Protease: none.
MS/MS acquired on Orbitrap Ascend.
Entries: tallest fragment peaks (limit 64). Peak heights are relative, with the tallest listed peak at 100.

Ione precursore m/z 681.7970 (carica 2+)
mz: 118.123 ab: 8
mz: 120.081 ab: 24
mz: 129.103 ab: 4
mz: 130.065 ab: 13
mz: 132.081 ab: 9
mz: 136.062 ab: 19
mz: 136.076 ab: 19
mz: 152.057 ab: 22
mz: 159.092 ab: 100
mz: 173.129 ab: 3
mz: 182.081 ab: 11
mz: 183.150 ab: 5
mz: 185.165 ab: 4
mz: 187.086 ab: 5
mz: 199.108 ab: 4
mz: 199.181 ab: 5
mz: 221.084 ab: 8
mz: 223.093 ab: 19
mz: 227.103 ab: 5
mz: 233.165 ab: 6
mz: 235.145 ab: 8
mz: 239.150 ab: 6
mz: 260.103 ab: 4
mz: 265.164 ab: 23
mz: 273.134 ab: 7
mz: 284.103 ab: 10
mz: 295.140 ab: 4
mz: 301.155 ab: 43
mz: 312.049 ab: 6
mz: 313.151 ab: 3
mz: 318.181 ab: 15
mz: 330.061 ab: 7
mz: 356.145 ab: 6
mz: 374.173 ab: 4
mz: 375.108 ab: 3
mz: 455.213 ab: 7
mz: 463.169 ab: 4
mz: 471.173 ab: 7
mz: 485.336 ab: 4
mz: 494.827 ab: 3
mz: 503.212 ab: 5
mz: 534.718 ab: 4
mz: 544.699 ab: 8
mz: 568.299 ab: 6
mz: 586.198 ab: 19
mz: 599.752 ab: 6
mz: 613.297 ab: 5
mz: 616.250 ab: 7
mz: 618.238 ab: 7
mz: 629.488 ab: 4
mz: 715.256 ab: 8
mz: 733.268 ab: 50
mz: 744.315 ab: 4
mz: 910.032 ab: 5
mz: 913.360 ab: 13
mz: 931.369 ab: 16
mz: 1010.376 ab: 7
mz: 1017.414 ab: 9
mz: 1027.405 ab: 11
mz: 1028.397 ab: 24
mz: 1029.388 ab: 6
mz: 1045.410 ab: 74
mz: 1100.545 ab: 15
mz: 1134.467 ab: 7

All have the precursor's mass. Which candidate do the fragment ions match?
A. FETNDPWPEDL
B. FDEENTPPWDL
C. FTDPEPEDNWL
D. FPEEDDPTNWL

Answer: D, FPEEDDPTNWL. A count of matched b and y ions gives 0 for A, 0 for B, 3 for C and 7 for D.

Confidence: 98%
Fragment matches:
159.092 immonium W
1045.410 b9
733.268 b6
120.081 immonium F
1028.397 b9-NH3
586.198 PEEDD internal
931.369 b8
318.181 y2
913.360 b8-H2O
1027.405 b9-H2O
1017.414 a9
715.256 b6-H2O
471.173 PEED internal
618.238 b5
356.145 PEE internal
613.297 y5-NH3
227.103 PE internal
503.212 b4
295.140 PTN-H2O internal
199.108 PT internal
374.173 b3
313.151 PTN internal